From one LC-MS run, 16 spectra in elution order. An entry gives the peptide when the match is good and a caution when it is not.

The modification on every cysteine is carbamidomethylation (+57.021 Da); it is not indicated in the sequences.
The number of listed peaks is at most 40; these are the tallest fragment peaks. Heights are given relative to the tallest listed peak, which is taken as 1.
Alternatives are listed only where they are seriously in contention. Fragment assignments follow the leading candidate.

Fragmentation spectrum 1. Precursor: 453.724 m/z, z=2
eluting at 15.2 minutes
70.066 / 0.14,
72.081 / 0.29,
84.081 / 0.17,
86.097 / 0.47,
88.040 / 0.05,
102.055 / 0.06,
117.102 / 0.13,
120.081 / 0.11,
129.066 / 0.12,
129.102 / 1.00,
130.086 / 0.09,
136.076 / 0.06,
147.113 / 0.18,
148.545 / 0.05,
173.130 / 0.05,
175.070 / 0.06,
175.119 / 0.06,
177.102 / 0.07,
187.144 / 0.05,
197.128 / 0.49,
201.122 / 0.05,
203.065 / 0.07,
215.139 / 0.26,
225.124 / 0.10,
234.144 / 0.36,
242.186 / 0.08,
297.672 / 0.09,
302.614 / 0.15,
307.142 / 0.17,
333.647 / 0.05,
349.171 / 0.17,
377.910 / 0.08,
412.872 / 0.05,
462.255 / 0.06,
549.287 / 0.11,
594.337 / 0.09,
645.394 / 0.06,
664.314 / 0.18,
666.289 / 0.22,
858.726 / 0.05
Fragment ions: y1-H2O (129.10), imm(L/I) (86.10), y2 (234.14), a2 (215.14), y6 (664.31), y1 (147.11), y3 (349.17), imm(K-NH3) (84.08), y5 (549.29), b2-H2O (225.12), y1-NH3 (130.09), y4 (462.26), a1 (102.06), imm(D) (88.04)
Peptide: EIDSIDSK - 99%

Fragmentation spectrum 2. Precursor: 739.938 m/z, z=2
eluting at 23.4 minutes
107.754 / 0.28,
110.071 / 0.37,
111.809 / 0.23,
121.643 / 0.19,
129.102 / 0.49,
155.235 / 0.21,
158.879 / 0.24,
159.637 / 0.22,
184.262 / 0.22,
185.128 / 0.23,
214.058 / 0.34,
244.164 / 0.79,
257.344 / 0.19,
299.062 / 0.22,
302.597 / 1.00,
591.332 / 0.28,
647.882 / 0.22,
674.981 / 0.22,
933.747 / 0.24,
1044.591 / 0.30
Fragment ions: y2 (244.16), y1-H2O (129.10), imm(H) (110.07), y10 (1044.59), y11^2 (591.33), b2 (185.13)
Peptide: AIIHSGSLQSLKPK - 90%

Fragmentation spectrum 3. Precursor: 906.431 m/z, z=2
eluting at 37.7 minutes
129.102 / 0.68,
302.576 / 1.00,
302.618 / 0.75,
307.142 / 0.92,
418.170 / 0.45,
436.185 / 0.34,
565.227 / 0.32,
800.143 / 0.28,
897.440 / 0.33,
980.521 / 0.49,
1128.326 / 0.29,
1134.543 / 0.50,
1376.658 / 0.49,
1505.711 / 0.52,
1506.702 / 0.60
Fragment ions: y2 (307.14), y1-H2O (129.10), b13 (1505.71), b10 (1134.54), b12 (1376.66), y3-H2O (418.17), y3 (436.19), y4 (565.23)
Peptide: LTRFESEEAALEECK - 90%

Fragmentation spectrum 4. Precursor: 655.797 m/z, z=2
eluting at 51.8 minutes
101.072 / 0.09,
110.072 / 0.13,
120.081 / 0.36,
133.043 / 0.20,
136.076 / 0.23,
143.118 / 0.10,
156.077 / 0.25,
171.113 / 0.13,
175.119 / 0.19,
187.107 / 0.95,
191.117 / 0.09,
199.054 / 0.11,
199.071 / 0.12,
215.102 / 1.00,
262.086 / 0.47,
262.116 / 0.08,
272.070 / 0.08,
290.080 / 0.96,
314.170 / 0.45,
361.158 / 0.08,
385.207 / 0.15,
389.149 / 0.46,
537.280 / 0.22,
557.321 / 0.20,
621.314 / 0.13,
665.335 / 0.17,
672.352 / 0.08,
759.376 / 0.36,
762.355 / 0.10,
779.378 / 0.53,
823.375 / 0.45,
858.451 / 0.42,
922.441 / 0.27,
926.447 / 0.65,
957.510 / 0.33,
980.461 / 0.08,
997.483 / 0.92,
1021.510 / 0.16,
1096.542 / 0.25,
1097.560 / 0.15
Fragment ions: b2 (290.08), a2 (262.09), b3 (389.15), y6 (823.38), y6-CH4SO (759.38), y8-CH4SO (957.51), y7 (922.44), y4-CH4SO (557.32), a1 (133.04), y1 (175.12), y8 (1021.51), y4 (621.31), b2-H2O (272.07), a3 (361.16)
Peptide: CEVVSDLM[Oxidation]WR - 99%
Probably co-isolated: DVVAFNQTNFR, 2+, precursor 655.83. Ions: b2 (215.10), b3 (314.17), b4 (385.21), y4 (537.28), y5 (665.34), y6 (779.38), y7 (926.45), y8 (997.48)

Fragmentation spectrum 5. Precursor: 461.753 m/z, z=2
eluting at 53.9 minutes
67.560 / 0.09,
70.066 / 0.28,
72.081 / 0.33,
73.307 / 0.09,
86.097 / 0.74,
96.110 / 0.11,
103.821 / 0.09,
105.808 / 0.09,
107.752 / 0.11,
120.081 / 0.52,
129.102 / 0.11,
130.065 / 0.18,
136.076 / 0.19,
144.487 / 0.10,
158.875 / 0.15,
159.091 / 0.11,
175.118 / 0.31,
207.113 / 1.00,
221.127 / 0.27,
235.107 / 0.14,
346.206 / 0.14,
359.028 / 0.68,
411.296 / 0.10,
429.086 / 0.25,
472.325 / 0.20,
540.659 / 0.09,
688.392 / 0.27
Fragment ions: a2 (207.11), imm(L/I) (86.10), imm(F) (120.08), y1 (175.12), y6 (688.39), y4 (472.33), b2 (235.11)
Peptide: SFTDALLR - 90%

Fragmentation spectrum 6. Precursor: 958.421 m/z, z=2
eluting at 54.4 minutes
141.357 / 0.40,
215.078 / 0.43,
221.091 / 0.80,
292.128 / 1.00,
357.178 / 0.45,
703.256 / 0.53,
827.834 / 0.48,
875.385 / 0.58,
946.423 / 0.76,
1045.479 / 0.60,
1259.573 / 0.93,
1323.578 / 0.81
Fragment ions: b3 (292.13), y11-CH4SO (1259.57), y11 (1323.58), b2 (221.09), y8 (946.42), y9 (1045.48), y7 (875.39)
Peptide: YGAATEYDVASYAM[Oxidation]YPK - 90%

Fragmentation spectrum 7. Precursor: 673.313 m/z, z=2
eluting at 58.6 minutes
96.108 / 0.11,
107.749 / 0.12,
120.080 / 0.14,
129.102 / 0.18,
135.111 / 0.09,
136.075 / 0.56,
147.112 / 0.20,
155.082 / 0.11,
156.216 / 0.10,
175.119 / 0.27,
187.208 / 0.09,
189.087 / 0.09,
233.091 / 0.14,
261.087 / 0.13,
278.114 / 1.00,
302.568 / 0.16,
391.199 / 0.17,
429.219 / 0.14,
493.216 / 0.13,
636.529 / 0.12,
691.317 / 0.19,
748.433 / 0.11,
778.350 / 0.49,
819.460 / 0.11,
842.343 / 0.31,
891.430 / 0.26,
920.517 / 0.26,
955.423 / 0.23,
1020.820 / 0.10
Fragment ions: b2 (278.11), imm(Y) (136.08), y8-CH4SO (778.35), y8 (842.34), y1 (175.12), y9-CH4SO (891.43), y9 (955.42), y7-CH4SO (691.32), b3 (391.20), y5-CH4SO (429.22), imm(F) (120.08), b2-NH3 (261.09), y5 (493.22)
Peptide: YNLLSFDGGGM[Oxidation]R - 90%

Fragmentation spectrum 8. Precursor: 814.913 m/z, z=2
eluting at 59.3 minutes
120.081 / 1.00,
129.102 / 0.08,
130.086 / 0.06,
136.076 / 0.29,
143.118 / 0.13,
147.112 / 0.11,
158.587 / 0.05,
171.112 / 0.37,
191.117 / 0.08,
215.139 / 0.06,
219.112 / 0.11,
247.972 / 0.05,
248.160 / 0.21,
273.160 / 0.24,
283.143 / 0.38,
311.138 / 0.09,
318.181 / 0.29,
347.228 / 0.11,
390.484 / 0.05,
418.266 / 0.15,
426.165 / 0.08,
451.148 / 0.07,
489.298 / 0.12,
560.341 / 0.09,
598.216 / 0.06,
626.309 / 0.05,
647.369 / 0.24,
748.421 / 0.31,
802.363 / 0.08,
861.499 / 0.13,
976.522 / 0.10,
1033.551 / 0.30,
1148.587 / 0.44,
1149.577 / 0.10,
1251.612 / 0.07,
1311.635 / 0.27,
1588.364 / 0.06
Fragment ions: imm(F) (120.08), y12 (1148.59), int(FY-CO) (283.14), b2 (171.11), y8 (748.42), y11 (1033.55), b3 (318.18), imm(Y) (136.08), y13 (1311.64), y7 (647.37), y2 (248.16), y4 (418.27), y9 (861.50), a2 (143.12), y5 (489.30), int(AF) (219.11), y1 (147.11), y3 (347.23), y10 (976.52), int(FY) (311.14), y6 (560.34), int(FYD) (426.17), y1-H2O (129.10), int(AF-CO) (191.12), int(YDGD) (451.15), int(LT) (215.14), y1-NH3 (130.09)
Peptide: VAFYDGDLTSAAAVTK - 99%

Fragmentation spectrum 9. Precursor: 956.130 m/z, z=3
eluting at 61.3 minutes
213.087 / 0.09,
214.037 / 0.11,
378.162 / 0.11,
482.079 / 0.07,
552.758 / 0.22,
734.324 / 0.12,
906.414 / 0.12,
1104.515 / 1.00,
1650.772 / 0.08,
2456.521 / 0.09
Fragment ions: y10 (1104.52), y10^2 (552.76), y8 (906.41), y6 (734.32)
Peptide: TKVEIAALYGETEDEIPTATCGDQVR - 60%; alternatively another sequence or form - 40%

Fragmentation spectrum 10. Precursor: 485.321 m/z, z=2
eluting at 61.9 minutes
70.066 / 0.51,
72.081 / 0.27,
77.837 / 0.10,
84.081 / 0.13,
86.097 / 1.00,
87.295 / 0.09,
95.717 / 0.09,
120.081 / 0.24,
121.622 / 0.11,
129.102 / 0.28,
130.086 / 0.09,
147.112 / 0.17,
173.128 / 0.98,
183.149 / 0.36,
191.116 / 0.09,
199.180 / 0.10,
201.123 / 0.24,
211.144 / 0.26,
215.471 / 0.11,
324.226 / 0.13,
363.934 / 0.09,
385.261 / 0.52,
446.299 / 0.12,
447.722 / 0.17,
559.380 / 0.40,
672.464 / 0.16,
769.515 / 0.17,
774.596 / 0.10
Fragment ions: imm(L/I) (86.10), a2 (173.13), y7^2 (385.26), imm(P) (70.07), y5 (559.38), int(IP-CO) (183.15), y1-H2O (129.10), imm(V) (72.08), int(IP) (211.14), b2 (201.12), y7 (769.52), y1 (147.11), y6 (672.46), int(IPL) (324.23), imm(K-NH3) (84.08), y4 (446.30), y1-NH3 (130.09)
Peptide: SIPLILSVK - 99%

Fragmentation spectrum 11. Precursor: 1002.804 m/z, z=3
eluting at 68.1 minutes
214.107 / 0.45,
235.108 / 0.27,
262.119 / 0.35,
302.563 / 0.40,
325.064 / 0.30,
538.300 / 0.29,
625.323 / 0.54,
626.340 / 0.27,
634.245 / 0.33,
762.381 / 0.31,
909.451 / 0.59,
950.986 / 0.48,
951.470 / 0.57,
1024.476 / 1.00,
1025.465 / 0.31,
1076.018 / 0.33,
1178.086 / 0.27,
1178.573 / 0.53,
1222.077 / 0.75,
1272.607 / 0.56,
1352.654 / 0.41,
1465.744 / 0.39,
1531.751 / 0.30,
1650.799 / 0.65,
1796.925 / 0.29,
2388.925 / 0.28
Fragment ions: y8 (1024.48), y14 (1650.80), y7 (909.45), y5 (625.32), y16^2 (950.99), y11 (1352.65), y12 (1465.74), int(FN) (262.12), y18^2 (1076.02), b6-H2O (634.25), y6 (762.38), y4 (538.30), y20^2 (1178.09), int(FS) (235.11)
Peptide: SDFNTSGFSYHIGQLNTIDFHSTYVR - 90%

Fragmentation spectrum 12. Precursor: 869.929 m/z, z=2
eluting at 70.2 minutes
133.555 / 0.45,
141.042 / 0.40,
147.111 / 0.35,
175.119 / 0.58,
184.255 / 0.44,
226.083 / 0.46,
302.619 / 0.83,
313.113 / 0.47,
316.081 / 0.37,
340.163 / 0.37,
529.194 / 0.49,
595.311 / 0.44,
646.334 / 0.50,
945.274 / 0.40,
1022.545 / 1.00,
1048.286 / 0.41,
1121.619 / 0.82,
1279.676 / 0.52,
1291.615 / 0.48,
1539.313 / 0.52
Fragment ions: y9 (1022.55), y10 (1121.62), y12 (1279.68), b5-H2O (529.19), b3-H2O (313.11), b2-H2O (226.08), y5 (595.31), y1 (147.11)
Peptide: ENSESAVNTLVDAVYK - 90%

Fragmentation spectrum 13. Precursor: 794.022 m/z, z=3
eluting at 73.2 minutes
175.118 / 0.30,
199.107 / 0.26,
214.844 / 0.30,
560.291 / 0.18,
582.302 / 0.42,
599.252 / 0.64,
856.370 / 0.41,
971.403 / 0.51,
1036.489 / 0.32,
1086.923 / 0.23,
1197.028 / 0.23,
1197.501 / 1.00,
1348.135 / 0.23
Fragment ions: y9 (1197.50), y9^2 (599.25), y7 (971.40), y4 (582.30), y6 (856.37), b8 (1036.49), y1 (175.12), b4-NH3^2 (199.11)
Peptide: IGDKCWLYFPEDNCPFYR - 90%

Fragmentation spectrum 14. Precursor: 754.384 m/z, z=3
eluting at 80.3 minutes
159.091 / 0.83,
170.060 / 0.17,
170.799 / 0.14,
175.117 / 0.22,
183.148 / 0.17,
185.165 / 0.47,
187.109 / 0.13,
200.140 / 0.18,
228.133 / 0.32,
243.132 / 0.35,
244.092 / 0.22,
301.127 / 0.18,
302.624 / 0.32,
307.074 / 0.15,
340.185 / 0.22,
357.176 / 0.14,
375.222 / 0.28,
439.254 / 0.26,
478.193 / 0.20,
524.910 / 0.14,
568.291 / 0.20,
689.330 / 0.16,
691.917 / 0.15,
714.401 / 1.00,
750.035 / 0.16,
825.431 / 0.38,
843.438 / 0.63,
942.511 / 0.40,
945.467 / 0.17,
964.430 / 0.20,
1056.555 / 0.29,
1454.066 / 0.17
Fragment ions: y6 (714.40), imm(W) (159.09), y7 (843.44), a2 (185.17), y8 (942.51), y7-H2O (825.43), int(LE) (243.13), int(IN) (228.13), y9 (1056.56), y3 (375.22), int(VEPL) (439.25), int(NE) (244.09), int(EPL) (340.19), int(NEYA) (478.19), int(IN-CO) (200.14), int(WN) (301.13), int(INE) (357.18)
Peptide: VINEYAESIWNVEPLEVEK - 90%

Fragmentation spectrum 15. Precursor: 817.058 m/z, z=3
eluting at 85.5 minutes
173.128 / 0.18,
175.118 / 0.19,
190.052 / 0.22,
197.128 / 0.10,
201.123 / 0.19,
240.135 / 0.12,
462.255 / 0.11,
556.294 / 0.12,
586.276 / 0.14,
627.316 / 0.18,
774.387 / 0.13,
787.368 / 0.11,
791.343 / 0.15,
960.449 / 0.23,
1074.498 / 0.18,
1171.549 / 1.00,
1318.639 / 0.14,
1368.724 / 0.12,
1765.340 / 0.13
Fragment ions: y10 (1171.55), y8 (960.45), y1 (175.12), y5 (627.32), y9 (1074.50), y10^2 (586.28), y11 (1318.64), y6 (774.39), y4 (556.29)
Peptide: ATM[Oxidation]GVIGDLADAFPNGEFAAYFR - 90%

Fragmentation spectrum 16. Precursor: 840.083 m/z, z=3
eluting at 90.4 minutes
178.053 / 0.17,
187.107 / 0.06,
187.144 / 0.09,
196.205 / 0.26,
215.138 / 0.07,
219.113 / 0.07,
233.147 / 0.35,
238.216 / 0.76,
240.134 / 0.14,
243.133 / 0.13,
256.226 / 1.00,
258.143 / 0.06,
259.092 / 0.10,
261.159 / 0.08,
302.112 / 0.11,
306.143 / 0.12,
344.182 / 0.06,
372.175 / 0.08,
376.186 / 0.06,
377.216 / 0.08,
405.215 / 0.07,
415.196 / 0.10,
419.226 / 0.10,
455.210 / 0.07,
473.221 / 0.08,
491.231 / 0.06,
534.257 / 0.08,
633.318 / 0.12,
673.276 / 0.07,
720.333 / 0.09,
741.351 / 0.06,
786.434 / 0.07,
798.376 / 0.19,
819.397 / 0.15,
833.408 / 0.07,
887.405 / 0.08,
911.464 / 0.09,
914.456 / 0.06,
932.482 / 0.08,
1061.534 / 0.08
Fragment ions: y8 (798.38), y9 (911.46), y7 (741.35)
Peptide: QGFPAITDTGIMDIFLGGEGFGFK - 60%; alternatively another sequence or form - 40%

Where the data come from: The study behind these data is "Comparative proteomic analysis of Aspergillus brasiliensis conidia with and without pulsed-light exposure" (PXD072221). Species of origin: Aspergillus brasiliensis CBS 101740. Shotgun proteomics compared Aspergillus brasiliensis conidia exposed to a high-fluence pulsed-light treatment (xenon lamp) with untreated conidia, to assess molecular alterations such as oxidative damage. Four biological replicates per condition, label-free. Proteolysis: trypsin. For these measurements the instrument was Q Exactive HF.